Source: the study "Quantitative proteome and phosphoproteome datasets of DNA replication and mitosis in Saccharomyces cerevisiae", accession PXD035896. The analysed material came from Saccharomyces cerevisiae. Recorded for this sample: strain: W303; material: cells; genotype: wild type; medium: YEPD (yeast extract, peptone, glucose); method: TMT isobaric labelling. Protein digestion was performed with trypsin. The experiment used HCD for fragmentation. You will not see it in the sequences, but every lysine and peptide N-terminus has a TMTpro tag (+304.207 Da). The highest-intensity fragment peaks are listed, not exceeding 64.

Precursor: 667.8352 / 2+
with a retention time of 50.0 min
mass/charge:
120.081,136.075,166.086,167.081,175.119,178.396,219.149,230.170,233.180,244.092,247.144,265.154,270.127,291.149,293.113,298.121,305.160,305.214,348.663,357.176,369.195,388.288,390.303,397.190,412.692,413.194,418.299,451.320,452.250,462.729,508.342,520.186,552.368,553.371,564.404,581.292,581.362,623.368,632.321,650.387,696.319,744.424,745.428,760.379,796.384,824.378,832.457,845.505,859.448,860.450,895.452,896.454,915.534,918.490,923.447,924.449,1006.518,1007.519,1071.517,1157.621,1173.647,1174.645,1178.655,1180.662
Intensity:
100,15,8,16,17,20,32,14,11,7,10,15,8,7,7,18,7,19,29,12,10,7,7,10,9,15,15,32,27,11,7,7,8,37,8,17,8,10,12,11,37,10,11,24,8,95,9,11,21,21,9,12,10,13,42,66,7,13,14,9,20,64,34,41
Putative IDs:
* M[Oxidation]EDQVFVF | 99%
Theoretical neutral mass: 1333.6549 Da; Bond coverage: 7 of 7; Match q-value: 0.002; Protein: NADH-cytochrome b5 reductase 1 (CBR1, P38626); Location: 277-284; Taxon: Saccharomyces cerevisiae
What each peak is: 120.081 = Imm-F, 166.086 = y1+, 247.144 = y2-H2O+, 265.154 = y2+, 305.214 = whole tag, 452.250 = b1+, 581.292 = b2+, 632.321 = b3-CH4SO+, 696.319 = b3+, 760.379 = b4-CH4SO+, 796.384 = a4+, 824.378 = b4+, 859.448 = b5-CH4SO+, 860.450 = b5-CH4SO+ 13C, 895.452 = a5+, 923.447 = b5+, 1006.518 = b6-CH4SO+